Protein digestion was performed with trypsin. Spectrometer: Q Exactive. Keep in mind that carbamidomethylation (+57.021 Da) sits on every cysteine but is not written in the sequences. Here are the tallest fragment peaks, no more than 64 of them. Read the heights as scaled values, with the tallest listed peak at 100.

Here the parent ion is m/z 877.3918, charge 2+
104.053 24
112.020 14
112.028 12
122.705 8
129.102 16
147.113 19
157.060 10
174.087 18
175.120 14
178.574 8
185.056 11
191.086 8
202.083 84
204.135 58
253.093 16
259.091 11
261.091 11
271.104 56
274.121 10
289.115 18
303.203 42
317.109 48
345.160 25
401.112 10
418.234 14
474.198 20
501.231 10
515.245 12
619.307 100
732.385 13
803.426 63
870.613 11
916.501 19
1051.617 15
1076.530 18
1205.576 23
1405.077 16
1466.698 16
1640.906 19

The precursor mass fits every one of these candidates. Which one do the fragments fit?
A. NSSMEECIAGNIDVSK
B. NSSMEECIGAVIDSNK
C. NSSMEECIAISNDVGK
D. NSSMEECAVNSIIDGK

Which one? C, NSSMEECIAISNDVGK. Match counts for b and y ions: 8 for A, 7 for B, 12 for C and 7 for D.

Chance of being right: 99%
Interpreted peaks: immonium M (104.053), y1-H2O (129.102), y1 (147.113), a2 (174.087), b2-NH3 (185.056), b2 (202.083), y2 (204.135), internal EE (259.091), internal ME (261.091), b3-H2O (271.104), internal CI (274.121), b3 (289.115), y3 (303.203), internal SND (317.109), internal CIA (345.160), y4 (418.234), internal ECIA (474.198), y5-NH3 (515.245), y6 (619.307), y7 (732.385), y8 (803.426), y9 (916.501), y10 (1076.530), y11 (1205.576)